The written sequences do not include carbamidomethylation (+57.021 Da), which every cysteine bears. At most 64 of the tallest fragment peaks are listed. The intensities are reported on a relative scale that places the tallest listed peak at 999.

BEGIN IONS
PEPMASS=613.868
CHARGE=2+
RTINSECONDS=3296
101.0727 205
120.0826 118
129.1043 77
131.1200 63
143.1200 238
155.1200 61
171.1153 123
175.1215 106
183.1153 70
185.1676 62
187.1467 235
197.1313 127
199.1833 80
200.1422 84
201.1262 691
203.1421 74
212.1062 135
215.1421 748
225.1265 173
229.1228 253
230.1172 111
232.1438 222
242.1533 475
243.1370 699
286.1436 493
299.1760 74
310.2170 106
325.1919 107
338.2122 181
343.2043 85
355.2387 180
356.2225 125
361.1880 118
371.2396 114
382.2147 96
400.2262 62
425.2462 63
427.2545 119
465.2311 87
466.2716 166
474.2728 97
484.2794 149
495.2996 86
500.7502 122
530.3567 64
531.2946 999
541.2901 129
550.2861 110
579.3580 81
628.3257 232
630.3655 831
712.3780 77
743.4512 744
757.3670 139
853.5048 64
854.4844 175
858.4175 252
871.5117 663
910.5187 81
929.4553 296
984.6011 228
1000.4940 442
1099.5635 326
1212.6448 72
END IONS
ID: ELIQLVGLEGR 0.99
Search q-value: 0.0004; From protein: Methionine ABC transporter ATP-binding protein (CKN69_05625, A0A2R8A2X3); Species: Carnobacterium divergens; Measured neutral mass: 1225.721 Da; Residues the ladder does not order: E1-L2
Annotated peaks: y1 at 175.1215 | y2 at 232.1438 | y3 at 361.1880 | y4 at 474.2728 | y5 at 531.2946 | y6 at 630.3655 | y7 at 743.4512 | y8 at 871.5117 | y9 at 984.6011 | b2 at 243.1370 | b3 at 356.2225 | b4 at 484.2794 | y8-H2O at 853.5048 | y8-NH3 at 854.4844 | y8-H2O^2 at 427.2545 | b2-H2O at 225.1265 | b3-H2O at 338.2122 | b4-H2O at 466.2716 | b5-H2O at 579.3580 | a2 at 215.1421 | GL-CO internal at 143.1200 | GL internal at 171.1153 | IQ internal at 242.1533 | LIQ internal at 355.2387 | immonium Q at 101.0727

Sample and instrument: Sample details: material: bacterial cells; medium: meat simulation medium; time: exponential growth phase. Proteins were proteolysed with trypsin. Acquired on Q Exactive HF-X with HCD.